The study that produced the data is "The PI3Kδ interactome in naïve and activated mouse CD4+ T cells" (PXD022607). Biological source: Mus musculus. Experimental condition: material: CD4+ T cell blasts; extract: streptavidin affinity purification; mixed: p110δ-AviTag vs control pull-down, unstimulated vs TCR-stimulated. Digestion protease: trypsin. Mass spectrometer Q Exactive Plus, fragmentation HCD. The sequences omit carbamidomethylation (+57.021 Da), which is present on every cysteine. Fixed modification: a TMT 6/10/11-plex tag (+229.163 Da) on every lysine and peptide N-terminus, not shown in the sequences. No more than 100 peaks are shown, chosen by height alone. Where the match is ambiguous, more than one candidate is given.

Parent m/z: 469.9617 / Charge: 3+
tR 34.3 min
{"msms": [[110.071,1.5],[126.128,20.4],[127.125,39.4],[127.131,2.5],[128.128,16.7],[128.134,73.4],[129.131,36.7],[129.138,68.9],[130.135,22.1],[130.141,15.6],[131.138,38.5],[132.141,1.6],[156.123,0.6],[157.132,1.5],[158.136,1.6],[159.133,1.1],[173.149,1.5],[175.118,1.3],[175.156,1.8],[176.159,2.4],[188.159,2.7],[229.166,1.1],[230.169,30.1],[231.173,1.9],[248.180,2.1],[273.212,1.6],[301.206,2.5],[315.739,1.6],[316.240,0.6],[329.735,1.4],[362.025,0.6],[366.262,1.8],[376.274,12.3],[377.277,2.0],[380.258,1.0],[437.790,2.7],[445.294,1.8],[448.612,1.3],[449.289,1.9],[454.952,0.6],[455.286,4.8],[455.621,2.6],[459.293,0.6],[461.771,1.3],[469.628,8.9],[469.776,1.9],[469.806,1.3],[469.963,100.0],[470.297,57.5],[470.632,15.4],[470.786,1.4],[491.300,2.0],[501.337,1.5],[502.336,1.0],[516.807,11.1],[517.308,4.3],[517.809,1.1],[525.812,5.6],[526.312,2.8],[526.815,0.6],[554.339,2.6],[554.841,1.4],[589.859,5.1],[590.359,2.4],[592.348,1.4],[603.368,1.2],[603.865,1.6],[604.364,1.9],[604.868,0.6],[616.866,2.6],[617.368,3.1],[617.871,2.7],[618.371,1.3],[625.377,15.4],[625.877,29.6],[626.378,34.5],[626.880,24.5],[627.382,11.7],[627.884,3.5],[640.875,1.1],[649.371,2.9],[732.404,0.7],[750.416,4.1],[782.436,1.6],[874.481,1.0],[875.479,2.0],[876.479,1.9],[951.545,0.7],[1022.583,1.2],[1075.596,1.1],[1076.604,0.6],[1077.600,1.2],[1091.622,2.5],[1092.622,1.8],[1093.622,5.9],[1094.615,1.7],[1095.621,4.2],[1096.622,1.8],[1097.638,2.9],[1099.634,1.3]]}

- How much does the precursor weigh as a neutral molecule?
  1406.863 Da, from (m/z − 1.00728) × 3.

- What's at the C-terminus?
  Lysine (K)

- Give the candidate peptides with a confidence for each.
  #1 AKTGTDK (99%)

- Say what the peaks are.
  126.128	tag reporter
127.125	tag reporter
127.131	tag reporter
128.128	tag reporter
128.134	tag reporter
129.131	tag reporter
129.138	tag reporter
130.135	tag reporter
130.141	tag reporter
131.138	tag reporter
132.141	tag reporter isotope
230.169	intact tag
231.173	intact tag isotope
273.212	a1
301.206	b1
329.735	b2++
376.274	y1
377.277	y1 isotope
380.258	b3++
459.293	b5++
469.963	parent+++
470.297	parent+++ isotope
470.632	parent+++ 2nd isotope
491.300	y2
516.807	b6++
517.308	b6++ isotope
517.809	b6++ 2nd isotope
554.339	y6++
554.841	y6++ isotope
592.348	y3
649.371	y4
732.404	y5-H2O
750.416	y5

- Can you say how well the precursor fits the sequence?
  Since the calculated m/z is 469.9640, the error works out to -4.9 ppm.

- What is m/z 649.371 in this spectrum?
  m/z 649.371 is due to y4, that is, the last 4 residues (GTDK), charge 1+.

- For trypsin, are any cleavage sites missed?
  Count: 1. Location: after K2.